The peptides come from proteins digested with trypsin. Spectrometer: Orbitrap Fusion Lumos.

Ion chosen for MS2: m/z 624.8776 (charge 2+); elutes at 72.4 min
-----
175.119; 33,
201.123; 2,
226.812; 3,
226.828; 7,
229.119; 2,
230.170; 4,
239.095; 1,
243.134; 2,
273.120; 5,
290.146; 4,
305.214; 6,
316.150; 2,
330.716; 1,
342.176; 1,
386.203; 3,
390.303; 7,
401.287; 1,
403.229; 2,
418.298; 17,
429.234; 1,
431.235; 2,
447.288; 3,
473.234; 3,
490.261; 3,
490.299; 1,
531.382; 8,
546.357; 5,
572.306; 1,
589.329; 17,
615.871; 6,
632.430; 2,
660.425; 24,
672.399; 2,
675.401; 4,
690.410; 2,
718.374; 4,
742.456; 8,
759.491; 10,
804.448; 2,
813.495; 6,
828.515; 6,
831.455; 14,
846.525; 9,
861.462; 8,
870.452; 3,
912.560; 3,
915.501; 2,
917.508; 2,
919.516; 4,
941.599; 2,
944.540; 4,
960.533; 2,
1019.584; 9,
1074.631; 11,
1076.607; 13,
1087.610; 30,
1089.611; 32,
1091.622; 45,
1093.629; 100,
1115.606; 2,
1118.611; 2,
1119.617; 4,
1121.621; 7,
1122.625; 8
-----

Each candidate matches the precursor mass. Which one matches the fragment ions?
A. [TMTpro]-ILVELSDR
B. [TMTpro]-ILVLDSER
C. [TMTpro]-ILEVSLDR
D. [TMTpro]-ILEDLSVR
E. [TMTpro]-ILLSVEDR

Final answer: C, [TMTpro]-ILEVSLDR. In terms of matched b and y ions, the counts are 9 for A, 6 for B, 13 for C, 8 for D and 7 for E.

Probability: 0.99
Peak identities: 175.119 is y1, 290.146 is y2, 403.229 is y3, 490.261 is y4, 589.329 is y5, 718.374 is y6, 831.455 is y7, 418.298 is b1, 531.382 is b2, 660.425 is b3, 759.491 is b4, 846.525 is b5, 1074.631 is b7, 273.120 is y2-NH3, 386.203 is y3-NH3, 473.234 is y4-NH3, 572.306 is y5-NH3, 828.515 is b5-H2O, 941.599 is b6-H2O, 390.303 is a1, 632.430 is a3, 615.871 is p-H2O++, 316.150 is internal-EVS, 429.234 is internal-LEVS, 305.214 is cleaved tag